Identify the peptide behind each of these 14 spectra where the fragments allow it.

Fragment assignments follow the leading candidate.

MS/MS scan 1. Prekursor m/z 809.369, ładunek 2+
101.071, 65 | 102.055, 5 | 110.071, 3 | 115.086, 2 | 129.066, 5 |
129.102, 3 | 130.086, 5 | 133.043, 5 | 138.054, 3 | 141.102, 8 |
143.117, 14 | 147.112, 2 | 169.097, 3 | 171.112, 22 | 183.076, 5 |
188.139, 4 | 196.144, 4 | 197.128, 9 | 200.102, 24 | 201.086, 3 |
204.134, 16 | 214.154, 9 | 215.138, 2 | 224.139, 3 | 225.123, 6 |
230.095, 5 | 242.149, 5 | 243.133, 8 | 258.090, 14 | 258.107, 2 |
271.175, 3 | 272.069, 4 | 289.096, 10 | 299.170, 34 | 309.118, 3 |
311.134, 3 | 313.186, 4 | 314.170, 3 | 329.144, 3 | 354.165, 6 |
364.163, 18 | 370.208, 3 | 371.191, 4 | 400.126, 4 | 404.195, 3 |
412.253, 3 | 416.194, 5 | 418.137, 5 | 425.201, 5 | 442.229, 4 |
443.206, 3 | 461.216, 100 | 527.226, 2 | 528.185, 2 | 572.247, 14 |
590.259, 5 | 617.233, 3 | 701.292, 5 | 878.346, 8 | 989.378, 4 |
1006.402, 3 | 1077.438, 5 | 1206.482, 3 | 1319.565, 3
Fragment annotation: y1 204.134; y2 364.163; y3 461.216; y4 590.259; y6 878.346; y7 1006.402; y8 1077.438; y9 1206.482; y10 1319.565; b2 171.112; b3 299.170; b4 412.253; y3-H2O 443.206; y4-H2O 572.247; y5-NH3 701.292; y7-NH3 989.378; a2 143.117; a3 271.175; int EA-H2O 183.076; int AQ 200.102; int EA 201.086; int QL-CO 214.154; int LE-CO 215.138; int LE-H2O 225.123; int PC(cam)-CO 230.095; int QL 242.149; int LE 243.133; int PC(cam) 258.090; int QE 258.107; int QC(cam) 289.096; int EAQ-H2O 311.134; int AQL 313.186; int LEA 314.170; int EAQ 329.144; int QLE 371.191; int C(cam)QE-H2O 400.126; int C(cam)QE 418.137; int AQLE 442.229; Imm-Q 101.071; Imm-E 102.055; Imm-C(cam) 133.043
Candidate: VAQLEAQC(cam)QEPC(cam)K(cam) (prob. 55%)
Neutral mass: 1616.723 Da

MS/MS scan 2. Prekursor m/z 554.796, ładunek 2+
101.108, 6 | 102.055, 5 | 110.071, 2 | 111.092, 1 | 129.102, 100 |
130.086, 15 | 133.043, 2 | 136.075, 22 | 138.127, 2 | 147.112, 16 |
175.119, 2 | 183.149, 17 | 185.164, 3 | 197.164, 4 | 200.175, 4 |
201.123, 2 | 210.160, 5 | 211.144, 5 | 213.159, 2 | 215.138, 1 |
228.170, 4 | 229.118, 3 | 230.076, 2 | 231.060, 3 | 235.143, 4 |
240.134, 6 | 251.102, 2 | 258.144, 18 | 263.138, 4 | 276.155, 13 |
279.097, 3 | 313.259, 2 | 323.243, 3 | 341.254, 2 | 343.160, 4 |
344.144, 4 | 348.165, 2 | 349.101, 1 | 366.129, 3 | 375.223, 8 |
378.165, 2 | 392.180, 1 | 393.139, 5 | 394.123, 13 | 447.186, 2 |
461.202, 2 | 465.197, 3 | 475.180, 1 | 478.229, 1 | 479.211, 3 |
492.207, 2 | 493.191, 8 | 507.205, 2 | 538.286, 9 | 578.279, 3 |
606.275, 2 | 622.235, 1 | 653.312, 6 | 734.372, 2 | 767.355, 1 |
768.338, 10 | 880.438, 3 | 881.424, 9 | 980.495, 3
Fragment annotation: y1 147.112; y2 276.155; y3 375.223; y4 538.286; y5 653.312; y6 768.338; y7 881.424; y8 980.495; b2 228.170; b3 341.254; b6 734.372; y1-H2O 129.102; y1-NH3 130.086; y2-H2O 258.144; b2-H2O 210.160; b2-NH3 211.144; b3-H2O 323.243; a1 101.108; a2 200.175; a3 313.259; int VI-CO 185.164; int IN(deam)-CO 201.123; int VI 213.159; int IN(deam) 229.118; int N(deam)D 231.060; int YV-CO 235.143; int DY-CO 251.102; int YV 263.138; int DY 279.097; int IN(deam)D 344.144; int DYV 378.165; int YVE 392.180; int N(deam)DY 394.123; int N(deam)DYV 493.191; int IN(deam)DY 507.205; Imm-E 102.055; Imm-Y 136.075
Candidate: KVIN(deam)DYVEK (prob. 99%)
Theoretical neutral mass: 1107.5812 Da
Intensity explained: 80%
Cleavages seen: 8 of 8
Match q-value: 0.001
Neutral mass: 1107.577 Da

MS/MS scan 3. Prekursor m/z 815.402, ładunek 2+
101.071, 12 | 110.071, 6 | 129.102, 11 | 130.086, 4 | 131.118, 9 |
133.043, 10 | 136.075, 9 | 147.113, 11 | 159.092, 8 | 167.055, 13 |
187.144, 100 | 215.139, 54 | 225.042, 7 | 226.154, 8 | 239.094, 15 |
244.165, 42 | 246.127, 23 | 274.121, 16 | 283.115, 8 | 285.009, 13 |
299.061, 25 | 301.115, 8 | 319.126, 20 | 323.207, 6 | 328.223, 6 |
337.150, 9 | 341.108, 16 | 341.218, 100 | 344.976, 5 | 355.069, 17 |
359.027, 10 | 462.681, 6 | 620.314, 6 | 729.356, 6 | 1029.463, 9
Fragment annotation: y1 147.113; y2 244.165; y3 341.218; y6 729.356; y9 1029.463; b2 215.139; b3 328.223; y1-H2O 129.102; y1-NH3 130.086; y2-H2O 226.154; y3-H2O 323.207; a2 187.144; int IC(cam)-CO 246.127; int IC(cam) 274.121; int NGE 301.115; Imm-C(cam) 133.043; Imm-W 159.092
Candidate: TIIC(cam)INGEWSDPPK (prob. 70%); or TIIC(cam)INGDWSEPPK (prob. 30%)
The fragments do not clearly separate these candidates.
Neutral mass: 1628.789 Da

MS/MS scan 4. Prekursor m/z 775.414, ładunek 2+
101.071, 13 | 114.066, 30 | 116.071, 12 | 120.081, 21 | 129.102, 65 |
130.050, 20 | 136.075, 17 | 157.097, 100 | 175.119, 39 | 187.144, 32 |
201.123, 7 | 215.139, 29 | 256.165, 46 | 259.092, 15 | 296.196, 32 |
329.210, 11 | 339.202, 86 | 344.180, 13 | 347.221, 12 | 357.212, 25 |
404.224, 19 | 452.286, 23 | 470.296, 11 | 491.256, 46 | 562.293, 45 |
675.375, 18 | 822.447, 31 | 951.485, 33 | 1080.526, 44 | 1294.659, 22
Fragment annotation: y1 175.119; y3 404.224; y4 491.256; y5 562.293; y6 675.375; y7 822.447; y8 951.485; y9 1080.526; y11 1294.659; b1 157.097; b2 256.165; b3 357.212; b4 470.296; b3-H2O 339.202; b4-H2O 452.286; a1 129.102; int TL-CO 187.144; int VT 201.123; int TL 215.139; int EE 259.092; int TLE 344.180; Imm-Q 101.071; Imm-F 120.081
Candidate: (carb)-LVTLEEFLASTQR (prob. 90%)
Theoretical neutral mass: 1548.8148 Da
Intensity explained: 86%
Cleavages seen: 11 of 12
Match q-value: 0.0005
Protein's organism: Rattus norvegicus
Neutral mass: 1548.813 Da

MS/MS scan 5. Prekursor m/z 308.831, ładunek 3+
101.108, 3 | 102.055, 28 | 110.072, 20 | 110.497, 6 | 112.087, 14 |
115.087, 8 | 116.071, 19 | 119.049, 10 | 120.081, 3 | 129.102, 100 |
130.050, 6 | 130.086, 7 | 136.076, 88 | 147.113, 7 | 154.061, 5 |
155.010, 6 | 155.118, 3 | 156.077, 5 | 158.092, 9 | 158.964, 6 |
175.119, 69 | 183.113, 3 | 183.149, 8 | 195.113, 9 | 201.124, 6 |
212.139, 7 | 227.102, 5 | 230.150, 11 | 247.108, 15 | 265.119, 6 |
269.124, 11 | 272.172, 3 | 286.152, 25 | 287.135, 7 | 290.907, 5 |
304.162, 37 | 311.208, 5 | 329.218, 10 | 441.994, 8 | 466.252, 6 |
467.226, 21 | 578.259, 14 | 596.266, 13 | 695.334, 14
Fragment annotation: y1 175.119; y2 304.162; y3 467.226; y4 596.266; y5 695.334; b2 230.150; b3 329.218; y1-NH3 158.092; y2-H2O 286.152; y2-NH3 287.135; y4-H2O 578.259; b2-H2O 212.139; b3-H2O 311.208; Imm-K 101.108; Imm-E 102.055; Imm-R-NH3 112.087; Imm-Y 136.076
Candidate: TKVEYER (prob. 99%)
Theoretical neutral mass: 923.4712 Da
Intensity explained: 56%
Cleavages seen: 5 of 6
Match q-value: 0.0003
Protein's organism: Rattus norvegicus
Neutral mass: 923.471 Da

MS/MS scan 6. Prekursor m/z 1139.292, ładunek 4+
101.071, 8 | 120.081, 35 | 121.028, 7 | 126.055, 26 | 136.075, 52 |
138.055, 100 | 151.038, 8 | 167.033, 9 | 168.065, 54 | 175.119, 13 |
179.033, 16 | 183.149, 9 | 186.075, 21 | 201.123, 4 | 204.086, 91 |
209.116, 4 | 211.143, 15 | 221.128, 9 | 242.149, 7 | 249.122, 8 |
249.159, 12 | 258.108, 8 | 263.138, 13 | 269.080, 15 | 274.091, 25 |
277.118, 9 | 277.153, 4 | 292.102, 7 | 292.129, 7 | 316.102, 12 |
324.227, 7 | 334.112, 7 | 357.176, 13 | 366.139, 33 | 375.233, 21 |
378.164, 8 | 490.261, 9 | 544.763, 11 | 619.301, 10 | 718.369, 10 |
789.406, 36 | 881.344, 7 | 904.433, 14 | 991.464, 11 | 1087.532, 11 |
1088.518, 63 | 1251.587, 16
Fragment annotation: y1 175.119; y3 375.233; y4 490.261; y5 619.301; y6 718.369; y7 789.406; y8 904.433; y9 991.464; y10 1088.518; y10++ 544.763; y11 1251.587; b2 277.153; b8 881.344; a2 249.159; int PLL 324.227; int LQD 357.176; int TFE 378.164; Imm-Q 101.071; Imm-F 120.081; Imm-Y 136.075
Candidate: IYEDSDSALQLQDFYQEVANPLLSSVTFEYPSN(deam)AVEDVTR (prob. 90%)
Theoretical neutral mass: 4553.1286 Da
Intensity explained: 40%
Cleavages seen: 12 of 39
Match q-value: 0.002
Protein's organism: Rattus norvegicus
Neutral mass: 4553.139 Da

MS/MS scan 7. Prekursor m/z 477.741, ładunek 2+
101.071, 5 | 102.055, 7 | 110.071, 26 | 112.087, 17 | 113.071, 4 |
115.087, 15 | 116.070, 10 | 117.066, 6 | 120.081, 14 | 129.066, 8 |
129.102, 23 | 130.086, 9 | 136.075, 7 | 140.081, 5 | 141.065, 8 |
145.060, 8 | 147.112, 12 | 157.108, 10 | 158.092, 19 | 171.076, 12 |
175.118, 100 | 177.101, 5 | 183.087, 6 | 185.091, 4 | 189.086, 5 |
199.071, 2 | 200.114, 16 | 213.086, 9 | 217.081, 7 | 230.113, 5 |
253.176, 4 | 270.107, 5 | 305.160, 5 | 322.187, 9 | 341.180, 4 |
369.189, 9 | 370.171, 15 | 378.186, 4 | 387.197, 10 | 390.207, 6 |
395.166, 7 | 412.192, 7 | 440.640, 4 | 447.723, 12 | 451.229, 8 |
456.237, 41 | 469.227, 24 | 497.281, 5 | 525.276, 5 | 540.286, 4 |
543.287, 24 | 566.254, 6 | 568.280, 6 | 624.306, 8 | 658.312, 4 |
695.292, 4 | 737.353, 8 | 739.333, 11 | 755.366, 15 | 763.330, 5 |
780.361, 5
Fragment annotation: y1 175.118; y3 387.197; y5 543.287; y6 658.312; y7 755.366; y7++ 378.186; b1 200.114; b3 412.192; b5 568.280; b7 780.361; y1-H2O 157.108; y1-NH3 158.092; y3-H2O 369.189; y3-NH3 370.171; y5-H2O 525.276; y7-H2O 737.353; b3-NH3 395.166; b7-NH3 763.330; a5 540.286; precursor-NH3++ 469.227; int PD-CO 185.091; int PD 213.086; int PDG 270.107; Imm-R-NH3 112.087
Candidate: (carb)-RPDGVPDR (prob. 90%)
Theoretical neutral mass: 953.4679 Da
Intensity explained: 50%
Cleavages seen: 5 of 7
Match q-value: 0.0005
Neutral mass: 953.467 Da

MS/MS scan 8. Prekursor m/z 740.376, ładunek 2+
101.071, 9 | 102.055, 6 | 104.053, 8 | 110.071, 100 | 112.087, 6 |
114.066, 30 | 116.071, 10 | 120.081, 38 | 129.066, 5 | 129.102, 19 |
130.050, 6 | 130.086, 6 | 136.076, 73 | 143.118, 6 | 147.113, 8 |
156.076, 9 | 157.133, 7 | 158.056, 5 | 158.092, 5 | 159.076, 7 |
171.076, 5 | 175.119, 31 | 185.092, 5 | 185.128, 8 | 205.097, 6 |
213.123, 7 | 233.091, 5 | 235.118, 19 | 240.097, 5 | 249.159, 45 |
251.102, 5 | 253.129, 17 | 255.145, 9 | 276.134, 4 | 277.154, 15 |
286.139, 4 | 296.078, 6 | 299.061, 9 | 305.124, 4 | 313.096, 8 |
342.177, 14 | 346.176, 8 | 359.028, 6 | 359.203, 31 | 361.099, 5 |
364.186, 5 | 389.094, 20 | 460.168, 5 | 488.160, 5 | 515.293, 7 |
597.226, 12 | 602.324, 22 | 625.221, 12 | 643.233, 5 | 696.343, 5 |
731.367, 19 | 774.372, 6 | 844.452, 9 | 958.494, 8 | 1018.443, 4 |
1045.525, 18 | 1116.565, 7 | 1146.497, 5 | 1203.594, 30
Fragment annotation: y1 175.119; y3 359.203; y5 515.293; y6 602.324; y7 731.367; y8 844.452; y9 958.494; y10 1045.525; y11 1116.565; y12 1203.594; b2 277.154; b3 364.186; y1-NH3 158.092; y3-NH3 342.177; b3-H2O 346.176; a2 249.159; int SA 159.076; int PS 185.092; int YS-H2O 233.091; int YS 251.102; Imm-E 102.055; Imm-R-NH3 112.087; Imm-Y 136.076
Candidate: IYSASNLESGVPSR (prob. 99%)
Theoretical neutral mass: 1478.7365 Da
Intensity explained: 45%
Cleavages seen: 10 of 13
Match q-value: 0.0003
Protein's organism: Rattus norvegicus
Neutral mass: 1478.737 Da

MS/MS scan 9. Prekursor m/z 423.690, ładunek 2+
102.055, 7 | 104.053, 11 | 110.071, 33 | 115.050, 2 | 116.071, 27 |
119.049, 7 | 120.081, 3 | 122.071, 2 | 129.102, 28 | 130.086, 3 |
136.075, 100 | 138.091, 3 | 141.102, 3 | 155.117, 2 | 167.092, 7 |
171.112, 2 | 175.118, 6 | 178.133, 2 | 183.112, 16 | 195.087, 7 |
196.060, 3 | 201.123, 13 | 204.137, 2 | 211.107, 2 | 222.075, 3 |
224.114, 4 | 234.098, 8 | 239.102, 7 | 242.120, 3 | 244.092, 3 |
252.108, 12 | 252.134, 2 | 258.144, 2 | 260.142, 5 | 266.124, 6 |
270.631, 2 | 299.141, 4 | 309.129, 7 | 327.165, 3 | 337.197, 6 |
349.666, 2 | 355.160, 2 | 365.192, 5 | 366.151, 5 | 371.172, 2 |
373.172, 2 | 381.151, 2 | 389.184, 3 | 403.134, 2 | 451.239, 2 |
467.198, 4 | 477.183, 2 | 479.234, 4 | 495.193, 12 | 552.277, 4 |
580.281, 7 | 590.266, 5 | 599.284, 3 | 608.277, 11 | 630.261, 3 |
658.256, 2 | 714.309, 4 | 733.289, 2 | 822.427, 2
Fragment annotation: y2 239.102; y8 733.289; b2 171.112; b4 365.192; b6 479.234; b7 608.277; y7-H2O 658.256; b7-H2O 590.266; a4 337.197; a6 451.239; a7 580.281; int GGE 244.092; int GGH 252.108; int GGHG 309.129; int HGGE 381.151; Imm-E 102.055; Imm-H 110.071; Imm-Y 136.075
Candidate: IGGHGGEYG (prob. 70%)
Neutral mass: 845.365 Da

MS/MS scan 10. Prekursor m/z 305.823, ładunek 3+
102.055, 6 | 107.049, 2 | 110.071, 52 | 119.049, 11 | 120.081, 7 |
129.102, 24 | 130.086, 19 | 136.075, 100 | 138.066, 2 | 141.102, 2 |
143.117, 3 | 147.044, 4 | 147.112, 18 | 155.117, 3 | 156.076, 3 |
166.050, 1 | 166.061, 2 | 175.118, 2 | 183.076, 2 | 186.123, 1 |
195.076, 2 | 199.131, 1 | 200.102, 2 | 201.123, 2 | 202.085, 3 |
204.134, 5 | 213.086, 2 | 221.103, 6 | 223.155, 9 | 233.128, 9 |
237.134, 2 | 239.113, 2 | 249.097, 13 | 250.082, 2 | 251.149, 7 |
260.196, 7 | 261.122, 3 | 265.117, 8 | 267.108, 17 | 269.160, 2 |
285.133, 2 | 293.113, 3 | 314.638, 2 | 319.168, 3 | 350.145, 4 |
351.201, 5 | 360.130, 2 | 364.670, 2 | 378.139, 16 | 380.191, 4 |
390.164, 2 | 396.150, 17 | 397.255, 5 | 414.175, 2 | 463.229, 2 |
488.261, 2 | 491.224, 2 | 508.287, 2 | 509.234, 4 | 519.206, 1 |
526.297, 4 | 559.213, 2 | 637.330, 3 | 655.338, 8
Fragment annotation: y1 147.112; y2 260.196; y3 397.255; y3++ 199.131; y4 526.297; y5 655.338; b2 261.122; b3 390.164; b4 519.206; y1-H2O 129.102; y1-NH3 130.086; y4-H2O 508.287; y5-H2O 637.330; y5-H2O++ 319.168; a2 233.128; int HI-CO 223.155; int EH-CO 239.113; int EH-H2O 249.097; int HI 251.149; int YE-CO 265.117; int EH 267.108; int YE 293.113; int EEH-H2O 378.139; int EHI 380.191; int EEH 396.150; int EEHI 509.234; int YEEH 559.213; Imm-E 102.055; Imm-H 110.071; Imm-Y 136.075
Candidate: PYEEHIK (prob. 98%)
Theoretical neutral mass: 914.4498 Da
Intensity explained: 80%
Cleavages seen: 5 of 6
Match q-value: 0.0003
Protein's organism: Rattus norvegicus
Neutral mass: 914.447 Da

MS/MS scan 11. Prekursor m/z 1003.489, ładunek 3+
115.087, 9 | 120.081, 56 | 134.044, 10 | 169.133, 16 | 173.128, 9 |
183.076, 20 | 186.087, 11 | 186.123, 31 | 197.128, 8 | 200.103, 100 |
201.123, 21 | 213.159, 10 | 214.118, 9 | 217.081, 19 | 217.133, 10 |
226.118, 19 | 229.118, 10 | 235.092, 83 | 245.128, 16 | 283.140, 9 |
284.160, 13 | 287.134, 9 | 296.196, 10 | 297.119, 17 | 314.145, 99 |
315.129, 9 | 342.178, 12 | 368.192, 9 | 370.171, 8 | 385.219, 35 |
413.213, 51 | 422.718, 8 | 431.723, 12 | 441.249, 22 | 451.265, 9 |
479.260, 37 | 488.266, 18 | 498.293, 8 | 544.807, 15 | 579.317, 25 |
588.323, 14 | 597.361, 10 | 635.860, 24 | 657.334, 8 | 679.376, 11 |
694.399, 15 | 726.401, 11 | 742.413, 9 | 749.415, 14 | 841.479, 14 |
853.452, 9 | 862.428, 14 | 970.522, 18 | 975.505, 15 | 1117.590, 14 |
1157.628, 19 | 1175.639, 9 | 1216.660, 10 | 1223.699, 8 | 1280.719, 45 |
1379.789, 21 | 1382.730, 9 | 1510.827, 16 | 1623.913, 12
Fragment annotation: y1 134.044; y2 235.092; b2 200.103; b3 314.145; b4 413.213; b6 657.334; b8 853.452; b13 1382.730; y2-H2O 217.081; b2-NH3 183.076; b3-NH3 297.119; a4 385.219; int PVS 284.160; int TGQ 287.134; int GQE 315.129; int QNV 342.178; int VPFP 441.249; int PVSTL 498.293; int PVSTLV 597.361; Imm-F 120.081
Candidate: AQNVPFPVSTLVEFVIAATDC(cam)TGQEVTD (prob. 90%)
Theoretical neutral mass: 3007.4485 Da
Intensity explained: 48%
Cleavages seen: 8 of 27
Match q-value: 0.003
Protein's organism: Rattus norvegicus
Neutral mass: 3007.445 Da

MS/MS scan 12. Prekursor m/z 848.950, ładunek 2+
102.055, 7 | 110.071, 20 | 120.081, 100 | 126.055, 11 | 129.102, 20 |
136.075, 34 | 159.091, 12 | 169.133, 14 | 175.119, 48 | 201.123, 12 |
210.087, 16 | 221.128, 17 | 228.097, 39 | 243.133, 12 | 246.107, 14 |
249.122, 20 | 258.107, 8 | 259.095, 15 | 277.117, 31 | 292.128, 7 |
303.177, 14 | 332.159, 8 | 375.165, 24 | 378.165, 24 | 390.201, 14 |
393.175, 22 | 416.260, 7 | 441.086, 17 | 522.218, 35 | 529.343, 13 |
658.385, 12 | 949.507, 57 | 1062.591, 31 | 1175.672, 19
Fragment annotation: y1 175.119; y2 303.177; y3 416.260; y4 529.343; y5 658.385; y7 949.507; y8 1062.591; y9 1175.672; b2 246.107; b3 393.175; b4 522.218; b2-H2O 228.097; b3-H2O 375.165; int TF-CO 221.128; int EL 243.133; int TF 249.122; int QE 258.107; int FE 277.117; int YQ 292.128; int TFE 378.165; int FEL 390.201; Imm-E 102.055; Imm-F 120.081; Imm-Y 136.075
Candidate: (carb)-TTFELIYQELLQR (prob. 85%)
Theoretical neutral mass: 1695.8832 Da
Intensity explained: 81%
Cleavages seen: 10 of 12
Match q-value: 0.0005
Protein's organism: Rattus norvegicus
Neutral mass: 1695.885 Da

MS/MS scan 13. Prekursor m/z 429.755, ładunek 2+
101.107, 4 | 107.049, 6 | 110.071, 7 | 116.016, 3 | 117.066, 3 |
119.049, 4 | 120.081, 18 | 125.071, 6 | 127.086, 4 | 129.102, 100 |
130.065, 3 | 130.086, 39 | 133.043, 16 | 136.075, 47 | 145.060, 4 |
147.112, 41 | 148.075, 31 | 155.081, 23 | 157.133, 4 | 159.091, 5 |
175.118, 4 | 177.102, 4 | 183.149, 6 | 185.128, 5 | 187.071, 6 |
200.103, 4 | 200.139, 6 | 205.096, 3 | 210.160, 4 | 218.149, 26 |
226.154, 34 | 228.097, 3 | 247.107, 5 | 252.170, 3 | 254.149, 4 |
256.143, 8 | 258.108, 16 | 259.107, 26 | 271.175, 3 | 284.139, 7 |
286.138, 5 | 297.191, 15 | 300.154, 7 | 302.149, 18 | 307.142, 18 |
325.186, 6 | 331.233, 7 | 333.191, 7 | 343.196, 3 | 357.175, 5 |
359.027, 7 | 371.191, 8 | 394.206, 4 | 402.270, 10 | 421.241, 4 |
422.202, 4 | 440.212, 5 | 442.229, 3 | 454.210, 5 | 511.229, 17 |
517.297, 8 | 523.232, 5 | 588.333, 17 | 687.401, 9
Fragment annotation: y1 147.112; y2 218.149; y3 331.233; y4 402.270; y5 517.297; y6 588.333; y7 687.401; b2 271.175; y1-H2O 129.102; y1-NH3 130.086; y2-H2O 200.139; b2-NH3 254.149; b3-NH3 325.186; b4-NH3 440.212; precursor-NH3++ 421.241; int ADA 258.108; int VAD 286.138; int DAL 300.154; int VADA 357.175; int ADAL 371.191; Imm-K 101.107
Candidate: (carb)-KVADALAK (prob. 85%)
Theoretical neutral mass: 857.4971 Da
Intensity explained: 45%
Cleavages seen: 7 of 7
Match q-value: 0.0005
Neutral mass: 857.495 Da

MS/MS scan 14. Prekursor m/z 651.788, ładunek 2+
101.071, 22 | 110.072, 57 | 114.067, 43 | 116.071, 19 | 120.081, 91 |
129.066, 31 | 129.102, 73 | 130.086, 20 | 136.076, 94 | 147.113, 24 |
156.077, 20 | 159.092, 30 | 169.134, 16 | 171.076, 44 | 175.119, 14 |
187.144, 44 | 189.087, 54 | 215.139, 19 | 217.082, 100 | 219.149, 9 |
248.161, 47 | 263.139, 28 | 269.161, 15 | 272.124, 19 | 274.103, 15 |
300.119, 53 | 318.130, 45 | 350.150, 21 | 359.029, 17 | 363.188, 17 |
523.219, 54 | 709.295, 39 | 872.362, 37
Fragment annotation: y1 147.113; y2 248.161; y3 363.188; y4 523.219; y5 709.295; y6 872.362; b2 217.082; b3 318.130; y1-H2O 129.102; y1-NH3 130.086; b3-H2O 300.119; a2 189.087; int TL-CO 187.144; int TL 215.139; int YW 350.150; Imm-Y 136.076; Imm-W 159.092
Candidate: TDTLYWC(cam)DTK (prob. 99%)
Theoretical neutral mass: 1301.5598 Da
Intensity explained: 63%
Cleavages seen: 8 of 9
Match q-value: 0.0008
Protein's organism: Rattus norvegicus
Neutral mass: 1301.561 Da

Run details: Species of origin: Rattus norvegicus. The protein sample was treated with trypsin for digestion.